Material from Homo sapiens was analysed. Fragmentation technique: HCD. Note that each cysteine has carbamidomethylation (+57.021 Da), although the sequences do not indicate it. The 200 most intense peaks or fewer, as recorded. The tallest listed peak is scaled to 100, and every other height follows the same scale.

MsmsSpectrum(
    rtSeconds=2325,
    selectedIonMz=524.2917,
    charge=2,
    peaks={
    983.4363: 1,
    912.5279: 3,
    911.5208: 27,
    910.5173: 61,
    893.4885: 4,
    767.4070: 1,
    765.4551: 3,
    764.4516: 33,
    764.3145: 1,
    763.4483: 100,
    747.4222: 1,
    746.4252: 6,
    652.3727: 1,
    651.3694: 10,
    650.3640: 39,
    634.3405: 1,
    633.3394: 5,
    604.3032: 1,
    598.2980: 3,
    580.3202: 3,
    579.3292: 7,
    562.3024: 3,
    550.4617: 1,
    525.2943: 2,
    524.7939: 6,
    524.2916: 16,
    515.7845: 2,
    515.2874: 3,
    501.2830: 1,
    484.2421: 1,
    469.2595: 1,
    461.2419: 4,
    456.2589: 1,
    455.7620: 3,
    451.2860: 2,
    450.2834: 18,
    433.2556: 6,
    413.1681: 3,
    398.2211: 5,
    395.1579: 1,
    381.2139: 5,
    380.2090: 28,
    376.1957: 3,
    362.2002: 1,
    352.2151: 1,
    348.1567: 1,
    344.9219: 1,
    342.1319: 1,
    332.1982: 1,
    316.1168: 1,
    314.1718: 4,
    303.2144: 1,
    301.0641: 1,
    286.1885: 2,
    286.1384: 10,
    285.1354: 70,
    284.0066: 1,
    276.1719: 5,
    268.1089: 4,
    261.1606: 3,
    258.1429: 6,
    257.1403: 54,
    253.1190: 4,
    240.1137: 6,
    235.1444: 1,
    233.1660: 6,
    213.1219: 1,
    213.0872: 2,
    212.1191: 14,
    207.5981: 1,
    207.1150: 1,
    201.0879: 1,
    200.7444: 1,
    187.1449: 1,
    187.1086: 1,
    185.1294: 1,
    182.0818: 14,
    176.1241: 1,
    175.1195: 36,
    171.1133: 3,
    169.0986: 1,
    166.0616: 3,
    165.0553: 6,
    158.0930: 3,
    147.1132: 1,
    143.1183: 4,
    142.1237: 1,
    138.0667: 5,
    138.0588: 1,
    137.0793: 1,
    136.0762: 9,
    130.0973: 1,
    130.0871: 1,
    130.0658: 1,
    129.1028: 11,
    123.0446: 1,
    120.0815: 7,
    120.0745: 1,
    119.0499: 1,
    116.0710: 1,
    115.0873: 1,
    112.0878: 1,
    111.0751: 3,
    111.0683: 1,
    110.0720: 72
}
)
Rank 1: HFIAEFKR (prob. 0.99)
Elemental formula: C50H74N14O11; Monoisotopic mass: 1046.5661 Da; Precursor mass error: +2.6 ppm; Share of listed intensity explained: 85%; From protein: Heat shock cognate 71 kDa protein (HSPA8, P11142); Location: 240-247; Precursor neutral mass: 1046.569 Da
Matched peaks:
Imm-H: 110.0720
Imm-H isotope: 111.0751
Imm-R-NH3: 112.0878
Imm-F: 120.0815
y1-NH3+: 158.0930
y1+: 175.1195
y1+ isotope: 176.1241
int. IA: 185.1294
int. AE: 201.0879
int. FI-CO: 233.1660
a2+: 257.1403
a2+ isotope: 258.1429
int. FI: 261.1606
int. FK: 276.1719
b2+: 285.1354
b2+ isotope: 286.1384
y2-NH3+: 286.1885
y2+: 303.2144
int. IAE: 314.1718
int. FIA: 332.1982
int. AEF: 348.1567
b3-H2O+: 380.2090
b3-H2O+ isotope: 381.2139
b3+: 398.2211
y3-NH3+: 433.2556
y3+: 450.2834
y3+ isotope: 451.2860
y7++: 455.7620
int. FIAE: 461.2419
b4+: 469.2595
prec-H2O++: 515.2874
prec-H2O++ isotope: 515.7845
prec++: 524.2916
prec++ isotope: 524.7939
prec++ 2nd isotope: 525.2943
y4-NH3+: 562.3024
y4+: 579.3292
b5+: 598.2980
y5-NH3+: 633.3394
y5-NH3+ isotope: 634.3405
y5+: 650.3640
y5+ isotope: 651.3694
y5+ 2nd isotope: 652.3727
y6-NH3+: 746.4252
y6-NH3+ isotope: 747.4222
y6+: 763.4483
y6+ isotope: 764.4516
y6+ 2nd isotope: 765.4551
y7-NH3+: 893.4885
y7+: 910.5173
y7+ isotope: 911.5208
y7+ 2nd isotope: 912.5279